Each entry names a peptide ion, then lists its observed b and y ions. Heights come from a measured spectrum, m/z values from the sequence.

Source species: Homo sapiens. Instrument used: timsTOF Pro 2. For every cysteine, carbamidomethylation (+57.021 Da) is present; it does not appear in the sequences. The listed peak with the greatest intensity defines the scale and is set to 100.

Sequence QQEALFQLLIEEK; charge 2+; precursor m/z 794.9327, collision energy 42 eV
[
{"mz": 717.357, "i": 100} b6
{"mz": 1019.577, "i": 67} y8
{"mz": 257.124, "i": 59} b2
{"mz": 631.366, "i": 56} y5
{"mz": 386.167, "i": 56} b3
{"mz": 518.282, "i": 52} y4
{"mz": 872.509, "i": 48} y7
{"mz": 1071.583, "i": 47} b9
{"mz": 405.198, "i": 45} y3
{"mz": 744.450, "i": 45} y6
{"mz": 570.288, "i": 41} b5
{"mz": 1460.800, "i": 40} y12
{"mz": 457.204, "i": 39} b4
{"mz": 845.415, "i": 36} b7
{"mz": 1203.698, "i": 34} y10
{"mz": 1332.741, "i": 34} y11
{"mz": 1132.661, "i": 28} y9
{"mz": 958.499, "i": 25} b8
{"mz": 1442.753, "i": 25} b12
{"mz": 276.155, "i": 11} y2
]

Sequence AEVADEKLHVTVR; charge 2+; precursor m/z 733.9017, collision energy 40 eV
[
{"mz": 743.357, "i": 100} b7
{"mz": 981.584, "i": 73} y8
{"mz": 856.441, "i": 67} b8
{"mz": 852.541, "i": 64} y7
{"mz": 611.362, "i": 60} y5
{"mz": 615.262, "i": 53} b6
{"mz": 274.187, "i": 52} y2
{"mz": 486.219, "i": 49} b5
{"mz": 1096.611, "i": 48} y9
{"mz": 993.500, "i": 47} b9
{"mz": 375.235, "i": 45} y3
{"mz": 724.446, "i": 43} y6
{"mz": 474.303, "i": 42} y4
{"mz": 1292.684, "i": 33} b12
{"mz": 1193.616, "i": 32} b11
{"mz": 1266.716, "i": 31} y11
{"mz": 1092.568, "i": 14} b10
{"mz": 1167.648, "i": 10} y10
]

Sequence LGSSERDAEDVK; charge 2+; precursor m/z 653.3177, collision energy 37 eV
[
{"mz": 832.416, "i": 100} y7
{"mz": 945.427, "i": 89} b9
{"mz": 561.288, "i": 83} y5
{"mz": 745.348, "i": 67} b7
{"mz": 1060.454, "i": 65} b10
{"mz": 1159.523, "i": 52} b11
]

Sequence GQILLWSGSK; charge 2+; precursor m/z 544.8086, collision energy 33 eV
[
{"mz": 291.166, "i": 100} y3
{"mz": 564.278, "i": 99} y5
{"mz": 677.362, "i": 99} y6
{"mz": 378.198, "i": 79} y4
{"mz": 299.171, "i": 73} b3
{"mz": 790.446, "i": 71} y7
{"mz": 412.255, "i": 54} b4
{"mz": 903.530, "i": 46} y8
]

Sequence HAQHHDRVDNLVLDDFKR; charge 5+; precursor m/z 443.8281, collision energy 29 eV
[
{"mz": 605.777, "i": 100} b10++
{"mz": 548.755, "i": 88} b9++
{"mz": 283.158, "i": 78} y4++
{"mz": 340.672, "i": 73} y5++
{"mz": 565.309, "i": 71} y4
{"mz": 303.214, "i": 66} y2
{"mz": 662.319, "i": 63} b11++
{"mz": 337.162, "i": 55} b3
{"mz": 793.420, "i": 54} y6
{"mz": 981.476, "i": 50} b8
{"mz": 680.336, "i": 44} y5
{"mz": 1210.546, "i": 43} b10
{"mz": 892.489, "i": 37} y7
{"mz": 474.221, "i": 34} b4
{"mz": 306.143, "i": 33} b5++
{"mz": 1096.503, "i": 33} b9
{"mz": 397.214, "i": 20} y6++
{"mz": 450.282, "i": 8} y3
]

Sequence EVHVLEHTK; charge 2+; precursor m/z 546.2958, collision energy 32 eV
[
{"mz": 465.246, "i": 100} b4
{"mz": 366.177, "i": 94} b3
{"mz": 627.346, "i": 74} y5
{"mz": 863.473, "i": 69} y7
{"mz": 707.372, "i": 63} b6
{"mz": 945.479, "i": 49} b8
{"mz": 726.414, "i": 41} y6
]

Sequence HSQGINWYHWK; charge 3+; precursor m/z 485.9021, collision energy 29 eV
[
{"mz": 470.251, "i": 100} y3
{"mz": 637.305, "i": 98} b6
{"mz": 633.314, "i": 73} y4
{"mz": 410.178, "i": 64} b4
{"mz": 523.262, "i": 56} b5
{"mz": 225.098, "i": 47} b2
{"mz": 819.394, "i": 36} y5
{"mz": 823.385, "i": 34} b7
{"mz": 317.161, "i": 30} y4++
{"mz": 986.448, "i": 30} b8
{"mz": 333.192, "i": 21} y2
{"mz": 933.437, "i": 13} y6
]